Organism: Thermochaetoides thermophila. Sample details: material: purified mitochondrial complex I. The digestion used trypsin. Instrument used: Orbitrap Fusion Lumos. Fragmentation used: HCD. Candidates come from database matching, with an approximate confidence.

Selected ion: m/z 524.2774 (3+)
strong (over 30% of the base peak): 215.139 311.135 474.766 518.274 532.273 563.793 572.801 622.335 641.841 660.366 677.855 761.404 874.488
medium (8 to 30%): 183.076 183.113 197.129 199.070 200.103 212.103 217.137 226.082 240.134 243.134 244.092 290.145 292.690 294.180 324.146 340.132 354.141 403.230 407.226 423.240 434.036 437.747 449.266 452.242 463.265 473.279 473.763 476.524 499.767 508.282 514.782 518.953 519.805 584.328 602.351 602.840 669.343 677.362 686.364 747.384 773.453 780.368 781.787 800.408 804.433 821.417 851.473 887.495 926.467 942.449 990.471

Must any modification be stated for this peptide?
No modification to report.

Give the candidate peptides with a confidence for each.
QAQVEQNLKELDR
How sure: 99%
Other contenders: nothing close

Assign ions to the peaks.
183.076: b2-NH3 | 200.103: b2 | 215.139: int(EL-CO) | 243.134: int(EL) | 290.145: y2 | 311.135: b3-NH3 | 403.230: y3 | 499.767: y8-NH3++ | 508.282: y8++ | 518.274: parent-H2O+++ | 532.273: y4 | 563.793: y9-H2O++ | 572.801: y9++ | 622.335: y10++ | 660.366: y5 | 677.362: y11-H2O++ | 677.855: y11-NH3++ | 686.364: y11++ | 773.453: y6 | 780.368: b7-H2O | 887.495: y7

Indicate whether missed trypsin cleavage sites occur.
1 missed, following K9.